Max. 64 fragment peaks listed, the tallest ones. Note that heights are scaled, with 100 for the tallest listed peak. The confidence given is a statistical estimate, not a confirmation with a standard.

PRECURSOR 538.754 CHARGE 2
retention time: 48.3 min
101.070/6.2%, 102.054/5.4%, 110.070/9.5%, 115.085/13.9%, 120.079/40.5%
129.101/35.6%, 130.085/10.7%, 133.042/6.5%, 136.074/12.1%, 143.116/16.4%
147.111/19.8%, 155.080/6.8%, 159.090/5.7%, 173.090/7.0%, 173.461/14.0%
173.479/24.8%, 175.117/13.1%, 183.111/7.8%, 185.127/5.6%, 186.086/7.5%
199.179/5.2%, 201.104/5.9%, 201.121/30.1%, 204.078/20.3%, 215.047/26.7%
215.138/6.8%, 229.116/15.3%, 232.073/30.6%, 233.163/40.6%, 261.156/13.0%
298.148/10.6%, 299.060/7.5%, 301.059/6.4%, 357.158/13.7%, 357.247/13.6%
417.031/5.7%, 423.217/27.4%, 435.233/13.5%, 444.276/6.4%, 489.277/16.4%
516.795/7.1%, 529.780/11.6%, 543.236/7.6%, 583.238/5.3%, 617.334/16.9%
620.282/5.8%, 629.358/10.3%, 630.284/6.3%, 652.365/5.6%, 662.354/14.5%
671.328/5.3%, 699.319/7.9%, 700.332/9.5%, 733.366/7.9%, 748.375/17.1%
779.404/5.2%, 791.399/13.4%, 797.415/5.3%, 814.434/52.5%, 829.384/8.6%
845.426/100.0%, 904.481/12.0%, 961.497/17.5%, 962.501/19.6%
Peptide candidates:
1. AC[+57.0215]PMQWGVK, probability 99%
Modified residues: carbamidomethylation on C2; Explained intensity: 36%; Cleavages seen: 5 of 8; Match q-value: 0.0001; Measured neutral mass: 1075.493 Da; Residues whose order the peaks leave open: A1-C2, W6-V8
Annotation: 101.070 [immonium Q], 129.101 [y1-H2O], 130.085 [y1-NH3], 133.042 [immonium C(cam)], 147.111 [y1], 159.090 [immonium W], 204.078 [a2], 232.073 [b2], 357.158 [int(PMQ)], 423.217 [y7++], 489.277 [y4], 543.236 [int(PMQW)], 617.334 [y5], 699.319 [int(PMQWGV)], 748.375 [y6], 845.426 [y7]
Apparently also in the isolation window: IFGQANSPLK [z=2] - 261.156 [b2], 357.247 [y3], 444.276 [y4], 629.358 [y6], 814.434 [y8], 961.497 [y9]

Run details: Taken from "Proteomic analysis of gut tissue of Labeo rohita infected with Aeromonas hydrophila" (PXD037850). Species of origin: Labeo rohita. The sample: material: intestine tissue; treatment: vehicle (PBS injection); time: 48 hours post infection. Digestion enzyme: trypsin. Instrument: Orbitrap Fusion (fragmentation by HCD).